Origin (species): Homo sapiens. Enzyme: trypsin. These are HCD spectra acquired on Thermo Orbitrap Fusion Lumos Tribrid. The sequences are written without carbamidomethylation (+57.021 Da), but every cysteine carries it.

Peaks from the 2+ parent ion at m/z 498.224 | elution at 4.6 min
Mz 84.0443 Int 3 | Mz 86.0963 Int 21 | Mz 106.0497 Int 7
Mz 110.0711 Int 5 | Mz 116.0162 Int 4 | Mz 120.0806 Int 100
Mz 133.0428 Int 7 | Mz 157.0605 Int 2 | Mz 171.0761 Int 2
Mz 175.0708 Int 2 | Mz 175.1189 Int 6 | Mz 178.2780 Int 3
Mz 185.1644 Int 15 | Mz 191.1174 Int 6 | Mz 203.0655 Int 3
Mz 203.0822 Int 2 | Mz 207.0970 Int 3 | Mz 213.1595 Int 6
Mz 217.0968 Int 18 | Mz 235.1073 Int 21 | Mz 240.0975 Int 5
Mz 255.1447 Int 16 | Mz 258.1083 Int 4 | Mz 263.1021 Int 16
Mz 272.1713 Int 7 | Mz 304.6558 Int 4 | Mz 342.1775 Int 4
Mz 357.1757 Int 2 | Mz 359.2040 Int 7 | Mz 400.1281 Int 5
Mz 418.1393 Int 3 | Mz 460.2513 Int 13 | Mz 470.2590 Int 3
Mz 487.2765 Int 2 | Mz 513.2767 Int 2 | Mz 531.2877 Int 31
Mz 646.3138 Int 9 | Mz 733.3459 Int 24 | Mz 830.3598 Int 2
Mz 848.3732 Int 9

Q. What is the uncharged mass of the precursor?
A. Result 994.433 Da; calc: (m/z − 1.00728) × 2.

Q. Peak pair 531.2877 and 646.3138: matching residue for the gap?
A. The step is 115.0261; aspartate (D) has residue mass 115.0269 and matches it.

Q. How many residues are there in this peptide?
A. 8 residues in total.

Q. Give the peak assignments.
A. 175.12 -> y1, 531.29 -> y4, 646.31 -> y5, 733.35 -> y6, 263.10 -> b2, 513.28 -> y4-H2O, 235.11 -> a2, 175.07 -> SD-CO internal, 203.07 -> SD internal, 357.18 -> NEI internal, 84.04 -> Imm-E-H2O, 86.10 -> Imm-L/I, 120.08 -> Imm-F

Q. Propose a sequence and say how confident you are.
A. DFSDNEIR (95%)

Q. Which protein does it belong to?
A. U2 small nuclear ribonucleoprotein A' (SNRPA1, P09661), residues 48 to 55.

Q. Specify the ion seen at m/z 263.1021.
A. m/z 263.1021 = b2; the first 2 residues (DF), charge 1+.

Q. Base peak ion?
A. mz=120.0806; ion=Imm-F; description=the immonium ion of phenylalanine